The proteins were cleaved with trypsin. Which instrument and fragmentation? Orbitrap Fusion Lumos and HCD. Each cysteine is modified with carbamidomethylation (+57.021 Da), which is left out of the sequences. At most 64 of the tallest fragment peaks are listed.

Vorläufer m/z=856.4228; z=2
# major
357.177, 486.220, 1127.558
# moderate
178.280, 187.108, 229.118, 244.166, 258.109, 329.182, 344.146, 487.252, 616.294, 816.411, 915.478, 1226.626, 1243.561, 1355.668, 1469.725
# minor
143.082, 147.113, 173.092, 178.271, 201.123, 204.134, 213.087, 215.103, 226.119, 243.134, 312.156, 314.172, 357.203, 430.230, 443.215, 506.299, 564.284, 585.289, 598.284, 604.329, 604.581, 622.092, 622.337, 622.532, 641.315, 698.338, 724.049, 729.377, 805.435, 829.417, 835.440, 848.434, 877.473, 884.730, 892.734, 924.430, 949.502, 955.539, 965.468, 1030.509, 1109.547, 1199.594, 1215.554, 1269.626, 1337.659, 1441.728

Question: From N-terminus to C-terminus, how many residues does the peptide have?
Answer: Length: 16 residues.

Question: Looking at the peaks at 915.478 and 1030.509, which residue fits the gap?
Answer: Observed 115.031, residue mass 115.027, matched to aspartate (D).

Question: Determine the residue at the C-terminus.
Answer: The residue is lysine (K).

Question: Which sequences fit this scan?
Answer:
* (+43.01)-VDVEVPDVSLEGPEGK (probable)

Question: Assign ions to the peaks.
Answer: {"b1+": 143.082, "y1+": 147.113, "y2-NH3+": 187.108, "internal SL": 201.123, "y2+": 204.134, "internal PD": 213.087, "internal DV": 215.103, "internal VE": 229.118, "internal LE": 243.134, "b2+": 258.109, "internal VPD": 312.156, "a3+": 329.182, "internal DVE": 344.146, "b3+": 357.177, "y4+": 430.230, "internal DVEV": 443.215, "b4+": 486.220, "y5+": 487.252, "y11++": 564.284, "b5+": 585.289, "y6-H2O+": 598.284, "y6+": 616.294, "internal PDVSLE": 641.315, "y7+": 729.377, "y8+": 816.411, "y9+": 915.478, "y10+": 1030.509, "y11-H2O+": 1109.547, "y11+": 1127.558, "y12+": 1226.626, "y13-H2O+": 1337.659, "y13+": 1355.668}

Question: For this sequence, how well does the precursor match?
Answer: Computed m/z 856.4229, giving -0.1 ppm error.

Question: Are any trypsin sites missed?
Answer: None.